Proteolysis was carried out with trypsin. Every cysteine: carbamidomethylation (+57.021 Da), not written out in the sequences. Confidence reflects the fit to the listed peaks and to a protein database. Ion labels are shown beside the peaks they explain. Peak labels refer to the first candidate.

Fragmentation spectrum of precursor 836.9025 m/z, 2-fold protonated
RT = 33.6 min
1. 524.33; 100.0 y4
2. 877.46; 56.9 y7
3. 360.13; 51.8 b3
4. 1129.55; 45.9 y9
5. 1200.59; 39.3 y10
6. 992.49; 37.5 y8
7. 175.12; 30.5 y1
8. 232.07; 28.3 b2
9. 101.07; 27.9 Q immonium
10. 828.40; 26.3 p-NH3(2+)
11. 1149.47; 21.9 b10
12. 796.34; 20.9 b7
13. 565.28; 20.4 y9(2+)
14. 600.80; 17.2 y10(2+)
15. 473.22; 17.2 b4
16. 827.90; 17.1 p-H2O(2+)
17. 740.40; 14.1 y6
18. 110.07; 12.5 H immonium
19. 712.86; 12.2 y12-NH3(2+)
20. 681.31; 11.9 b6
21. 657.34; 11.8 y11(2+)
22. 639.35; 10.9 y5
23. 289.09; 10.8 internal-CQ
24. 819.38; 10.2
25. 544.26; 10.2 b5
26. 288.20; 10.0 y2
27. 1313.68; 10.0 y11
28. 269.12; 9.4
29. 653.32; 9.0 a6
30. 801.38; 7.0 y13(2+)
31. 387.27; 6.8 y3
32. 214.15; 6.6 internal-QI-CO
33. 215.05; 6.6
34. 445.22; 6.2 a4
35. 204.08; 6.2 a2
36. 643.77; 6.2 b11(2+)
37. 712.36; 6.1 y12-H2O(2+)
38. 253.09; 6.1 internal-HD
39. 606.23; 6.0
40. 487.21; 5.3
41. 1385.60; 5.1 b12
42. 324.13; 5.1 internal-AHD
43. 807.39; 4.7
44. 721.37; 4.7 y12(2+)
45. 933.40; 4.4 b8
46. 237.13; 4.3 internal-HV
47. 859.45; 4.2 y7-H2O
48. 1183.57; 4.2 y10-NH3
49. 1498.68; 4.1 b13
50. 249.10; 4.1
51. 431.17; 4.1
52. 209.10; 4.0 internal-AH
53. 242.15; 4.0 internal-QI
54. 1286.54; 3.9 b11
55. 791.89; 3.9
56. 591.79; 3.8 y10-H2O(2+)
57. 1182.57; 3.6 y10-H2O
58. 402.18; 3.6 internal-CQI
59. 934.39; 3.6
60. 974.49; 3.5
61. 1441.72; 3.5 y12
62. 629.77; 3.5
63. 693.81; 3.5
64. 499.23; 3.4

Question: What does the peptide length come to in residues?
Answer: Its length is 14 residues.

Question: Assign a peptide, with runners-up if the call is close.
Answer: ACQIAHDHTDHVIR, 99%

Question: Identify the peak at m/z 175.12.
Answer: The peak at m/z 175.12 is the ion y1, which here means the last residue (R), charge 1+.

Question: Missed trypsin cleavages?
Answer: Count: 0.

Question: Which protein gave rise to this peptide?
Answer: Cytochrome P450 4B1 (Cyp4b1, Q64462), residues 249 to 262.

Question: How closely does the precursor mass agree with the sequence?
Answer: Computed m/z 836.9023, giving +0.3 ppm error.